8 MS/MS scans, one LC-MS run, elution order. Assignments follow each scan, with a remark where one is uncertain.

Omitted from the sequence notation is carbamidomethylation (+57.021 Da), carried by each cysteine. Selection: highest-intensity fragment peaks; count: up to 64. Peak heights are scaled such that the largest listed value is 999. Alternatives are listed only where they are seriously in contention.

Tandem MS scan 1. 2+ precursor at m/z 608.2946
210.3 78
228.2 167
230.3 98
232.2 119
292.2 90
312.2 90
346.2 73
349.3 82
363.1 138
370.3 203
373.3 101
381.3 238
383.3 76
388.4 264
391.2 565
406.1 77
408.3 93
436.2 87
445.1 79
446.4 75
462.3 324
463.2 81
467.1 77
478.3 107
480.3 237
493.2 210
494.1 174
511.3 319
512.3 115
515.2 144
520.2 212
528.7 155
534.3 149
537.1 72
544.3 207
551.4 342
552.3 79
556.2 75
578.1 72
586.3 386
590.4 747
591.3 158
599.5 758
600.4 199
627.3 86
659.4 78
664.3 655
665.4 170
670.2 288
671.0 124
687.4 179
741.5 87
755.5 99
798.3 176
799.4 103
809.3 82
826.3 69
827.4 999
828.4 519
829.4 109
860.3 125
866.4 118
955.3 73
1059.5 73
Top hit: SATKYGSGGGSSR selected as M+1 (99%)
Peak annotations: {"232.2": "a3", "349.3": "y3", "370.3": "b4-H2O", "388.4": "b4", "406.1": "y4", "445.1": "y5-H2O", "478.3": "y10++", "520.2": "y6", "528.7": "y11++", "534.3": "b5-NH3", "551.4": "b5", "552.3": "b5 M+1", "664.3": "y8", "665.4": "y8 M+1", "809.3": "b9", "827.4": "y9", "828.4": "y9 M+1", "866.4": "b10", "955.3": "y10"}

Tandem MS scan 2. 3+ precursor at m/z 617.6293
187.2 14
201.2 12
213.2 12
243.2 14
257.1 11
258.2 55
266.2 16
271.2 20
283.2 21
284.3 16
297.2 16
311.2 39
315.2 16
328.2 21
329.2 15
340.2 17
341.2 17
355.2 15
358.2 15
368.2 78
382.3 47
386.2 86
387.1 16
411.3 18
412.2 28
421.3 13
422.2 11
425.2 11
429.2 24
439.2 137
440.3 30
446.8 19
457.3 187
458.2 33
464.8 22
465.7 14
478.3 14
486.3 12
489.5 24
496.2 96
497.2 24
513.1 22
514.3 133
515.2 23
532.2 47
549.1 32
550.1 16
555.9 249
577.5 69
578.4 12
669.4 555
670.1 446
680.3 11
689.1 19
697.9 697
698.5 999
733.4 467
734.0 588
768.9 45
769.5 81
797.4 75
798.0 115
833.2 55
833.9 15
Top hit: GEAGAAGPSGPAGPRGSP(+15.99)GER (55%); else GEAGAAGPSGPAGP(+15.99)RGSPGER (15%); else another sequence or form (30%)
Peak annotations (best match): {"258.2": "b3", "368.2": "b5-H2O", "386.2": "b5", "387.1": "b5 M+1", "429.2": "a6", "439.2": "b6-H2O", "440.3": "b6-H2O M+1", "457.3": "b6", "458.2": "b6 M+1", "464.8": "y9++", "496.2": "b7-H2O", "497.2": "b7-H2O M+1", "514.3": "b7", "515.2": "b7 M+1", "555.9": "y19+++", "577.5": "y12++", "669.4": "y14++", "697.9": "y15++", "733.4": "y16++", "768.9": "y17++", "797.4": "y18++", "833.2": "y19++"}

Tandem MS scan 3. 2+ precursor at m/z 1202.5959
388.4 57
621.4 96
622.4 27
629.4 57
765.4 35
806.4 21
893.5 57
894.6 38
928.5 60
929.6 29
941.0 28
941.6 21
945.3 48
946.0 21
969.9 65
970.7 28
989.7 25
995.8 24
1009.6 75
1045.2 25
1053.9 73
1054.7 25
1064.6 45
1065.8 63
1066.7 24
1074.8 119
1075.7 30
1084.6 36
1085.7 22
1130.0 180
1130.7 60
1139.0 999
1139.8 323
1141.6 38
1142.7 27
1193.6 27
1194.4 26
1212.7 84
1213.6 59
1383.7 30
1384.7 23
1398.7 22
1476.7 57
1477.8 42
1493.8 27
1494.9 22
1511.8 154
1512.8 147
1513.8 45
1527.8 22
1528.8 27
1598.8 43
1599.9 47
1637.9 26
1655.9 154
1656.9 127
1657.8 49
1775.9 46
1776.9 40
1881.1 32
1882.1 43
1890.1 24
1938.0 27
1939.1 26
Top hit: GAP(+15.99)GPAGPKGSP(+15.99)GEAGRP(+15.99)GEAGLP(+15.99)GAK (70%); else another sequence or form (30%)
Peak annotations: {"388.4": "y4", "621.4": "b8", "622.4": "b8 M+1", "629.4": "y7", "806.4": "b10", "893.5": "b11", "894.6": "b11 M+1", "928.5": "y10", "929.6": "y10 M+1", "941.0": "y20++", "1084.6": "y11", "1085.7": "y11 M+1", "1139.0": "y25++", "1141.6": "y12", "1142.7": "y12 M+1", "1193.6": "prec-H2O++", "1212.7": "y13", "1213.6": "y13 M+1", "1398.7": "y15", "1476.7": "b17", "1477.8": "b17 M+1", "1493.8": "y16-H2O", "1494.9": "y16-H2O M+1", "1511.8": "y16", "1512.8": "y16 M+1", "1598.8": "y17", "1599.9": "y17 M+1", "1637.9": "y18-H2O", "1655.9": "y18", "1656.9": "y18 M+1", "1775.9": "b20", "1776.9": "b20 M+1", "1881.1": "y20", "1882.1": "y20 M+1", "1938.0": "y21", "1939.1": "y21 M+1"}

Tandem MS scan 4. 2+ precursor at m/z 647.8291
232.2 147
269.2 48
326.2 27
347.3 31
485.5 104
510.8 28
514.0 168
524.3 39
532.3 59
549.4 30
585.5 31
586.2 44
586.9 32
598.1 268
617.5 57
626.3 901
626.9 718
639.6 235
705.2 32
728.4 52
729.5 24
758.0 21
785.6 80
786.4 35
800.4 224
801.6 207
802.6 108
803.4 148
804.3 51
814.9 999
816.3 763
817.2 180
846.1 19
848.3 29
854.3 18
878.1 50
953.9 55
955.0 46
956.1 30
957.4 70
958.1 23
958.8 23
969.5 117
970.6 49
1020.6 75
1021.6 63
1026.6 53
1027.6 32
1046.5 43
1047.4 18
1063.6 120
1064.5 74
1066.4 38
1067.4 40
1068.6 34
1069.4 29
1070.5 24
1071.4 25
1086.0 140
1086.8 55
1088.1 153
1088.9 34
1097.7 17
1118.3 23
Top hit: (+43.01)-GPAGPSGPVGKDGR (90%)
Peak annotations: {"232.2": "y2", "269.2": "b3", "326.2": "b4", "347.3": "y3", "485.5": "y10++", "514.0": "y11++", "532.3": "y5", "598.1": "y13++", "728.4": "y7", "729.5": "y7 M+1", "803.4": "b10-NH3", "804.3": "b10-NH3 M+1", "969.5": "y10", "970.6": "y10 M+1", "1026.6": "y11", "1027.6": "y11 M+1", "1046.5": "b12-NH3", "1047.4": "b12-NH3 M+1", "1063.6": "b12", "1064.5": "b12 M+1", "1097.7": "y12"}

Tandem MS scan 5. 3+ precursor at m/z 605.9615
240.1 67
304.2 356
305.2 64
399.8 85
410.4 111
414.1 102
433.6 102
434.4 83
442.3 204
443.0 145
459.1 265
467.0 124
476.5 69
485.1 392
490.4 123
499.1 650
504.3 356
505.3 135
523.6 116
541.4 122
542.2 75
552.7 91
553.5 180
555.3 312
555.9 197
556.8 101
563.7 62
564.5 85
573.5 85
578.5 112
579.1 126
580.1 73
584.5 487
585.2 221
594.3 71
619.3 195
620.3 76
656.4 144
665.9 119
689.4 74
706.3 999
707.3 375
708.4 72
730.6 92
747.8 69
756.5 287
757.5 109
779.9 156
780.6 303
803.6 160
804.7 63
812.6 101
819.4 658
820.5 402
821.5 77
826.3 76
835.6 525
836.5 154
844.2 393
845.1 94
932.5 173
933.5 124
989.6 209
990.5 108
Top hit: KQVEGM(+15.99)HGLISDAEER selected as M+1 (98%)
Peak annotations: {"240.1": "b2-NH3", "304.2": "y2", "410.4": "y7++", "442.3": "b8++", "467.0": "y8++", "499.1": "b9++", "504.3": "y4", "505.3": "y4 M+1", "555.3": "b10++", "619.3": "y5", "620.3": "y5 M+1", "656.4": "b12++", "665.9": "y12++", "689.4": "b6", "706.3": "y6", "707.3": "y6 M+1", "730.6": "y13++", "756.5": "b14++", "779.9": "y14++", "819.4": "y7", "820.5": "y7 M+1", "826.3": "b7", "844.2": "y15++", "932.5": "y8", "933.5": "y8 M+1", "989.6": "y9", "990.5": "y9 M+1"}

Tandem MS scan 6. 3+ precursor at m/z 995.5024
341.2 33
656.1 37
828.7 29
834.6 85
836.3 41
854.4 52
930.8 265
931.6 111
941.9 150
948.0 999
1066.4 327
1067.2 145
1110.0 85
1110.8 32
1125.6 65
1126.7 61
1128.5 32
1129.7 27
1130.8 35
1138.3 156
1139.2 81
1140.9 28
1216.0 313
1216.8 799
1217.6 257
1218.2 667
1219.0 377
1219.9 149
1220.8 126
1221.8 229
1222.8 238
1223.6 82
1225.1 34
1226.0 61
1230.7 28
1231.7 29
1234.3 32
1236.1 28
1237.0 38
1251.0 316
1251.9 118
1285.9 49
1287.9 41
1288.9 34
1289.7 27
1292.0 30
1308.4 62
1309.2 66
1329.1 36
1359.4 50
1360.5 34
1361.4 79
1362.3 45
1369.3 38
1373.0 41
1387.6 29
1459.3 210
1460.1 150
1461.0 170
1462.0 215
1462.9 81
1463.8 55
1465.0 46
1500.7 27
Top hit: GSPGADGPAGSP(+15.99)GTP(+15.99)GPQGIAGQRGVVGLPGQR (25%); else GSPGADGPAGSP(+15.99)GTPGPQGIAGQRGVVGLP(+15.99)GQR (10%); else another sequence or form (65%)
Peak annotations (best match): {"854.4": "b11", "930.8": "y19++", "1066.4": "y22++", "1110.0": "y23++", "1125.6": "b14", "1138.3": "y24++", "1251.0": "y27++", "1308.4": "y28++"}

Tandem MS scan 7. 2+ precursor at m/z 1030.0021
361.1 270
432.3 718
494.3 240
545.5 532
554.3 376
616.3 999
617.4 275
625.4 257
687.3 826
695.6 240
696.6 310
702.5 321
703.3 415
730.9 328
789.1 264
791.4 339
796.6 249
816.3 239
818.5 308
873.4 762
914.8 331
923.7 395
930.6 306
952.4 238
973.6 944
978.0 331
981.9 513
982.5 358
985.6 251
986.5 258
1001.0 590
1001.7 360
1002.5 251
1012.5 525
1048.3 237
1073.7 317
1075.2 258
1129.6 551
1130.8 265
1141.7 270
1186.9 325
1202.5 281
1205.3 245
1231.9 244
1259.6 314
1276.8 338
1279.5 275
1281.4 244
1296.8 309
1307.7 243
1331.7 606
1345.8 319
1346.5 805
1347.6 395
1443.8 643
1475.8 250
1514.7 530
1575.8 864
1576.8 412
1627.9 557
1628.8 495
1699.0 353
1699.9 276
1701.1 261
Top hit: LEAAVTQSEQQ(+0.98)GEAALADAR (55%); else LEAAVTQSEQ(+0.98)QGEAALADAR (25%); else LEAAVTQ(+0.98)SEQQGEAALADAR (10%)
Peak annotations (best match): {"361.1": "y3", "432.3": "y4", "545.5": "y5", "616.3": "y6", "617.4": "y6 M+1", "687.3": "y7", "695.6": "b7-H2O", "816.3": "y8", "873.4": "y9", "973.6": "y19++", "985.6": "y10-NH3", "1259.6": "y12", "1346.5": "y13", "1347.6": "y13 M+1", "1443.8": "b14", "1514.7": "b15", "1575.8": "y15", "1576.8": "y15 M+1", "1627.9": "b16", "1628.8": "b16 M+1", "1699.0": "b17", "1699.9": "b17 M+1"}

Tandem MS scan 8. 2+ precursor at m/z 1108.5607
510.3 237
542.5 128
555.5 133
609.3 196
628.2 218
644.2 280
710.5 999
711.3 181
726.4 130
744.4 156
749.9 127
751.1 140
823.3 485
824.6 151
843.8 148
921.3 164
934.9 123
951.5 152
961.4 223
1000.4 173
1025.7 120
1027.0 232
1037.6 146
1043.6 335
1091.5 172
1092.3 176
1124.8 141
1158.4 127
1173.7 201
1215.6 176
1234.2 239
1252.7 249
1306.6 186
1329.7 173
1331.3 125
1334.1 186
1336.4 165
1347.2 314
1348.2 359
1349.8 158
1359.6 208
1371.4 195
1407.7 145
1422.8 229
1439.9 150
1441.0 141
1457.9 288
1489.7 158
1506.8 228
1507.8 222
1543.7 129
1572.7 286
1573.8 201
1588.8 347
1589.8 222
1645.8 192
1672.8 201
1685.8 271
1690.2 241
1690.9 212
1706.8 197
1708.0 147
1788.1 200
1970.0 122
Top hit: AVFNVLDQNGDGYITVDELK(+6.02) (99%)
Peak annotations: {"510.3": "y4", "609.3": "y5", "644.2": "b6", "710.5": "y6", "823.3": "y7", "1043.6": "y9", "1158.4": "y10", "1173.7": "b11", "1215.6": "y11", "1329.7": "y12", "1457.9": "y13", "1489.7": "b14-NH3", "1506.8": "b14", "1507.8": "b14 M+1", "1572.7": "y14", "1573.8": "y14 M+1", "1685.8": "y15", "1706.8": "b16", "1708.0": "b16 M+1"}

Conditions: Origin (species): Mus musculus. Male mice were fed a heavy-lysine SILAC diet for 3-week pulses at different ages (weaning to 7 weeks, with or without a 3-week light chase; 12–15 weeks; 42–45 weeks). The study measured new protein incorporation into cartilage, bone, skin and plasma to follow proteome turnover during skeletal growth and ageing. Protease for the digest: trypsin. Fragmentation was carried out by CID. Fragments were measured at unit resolution, so match them within 0.5 m/z.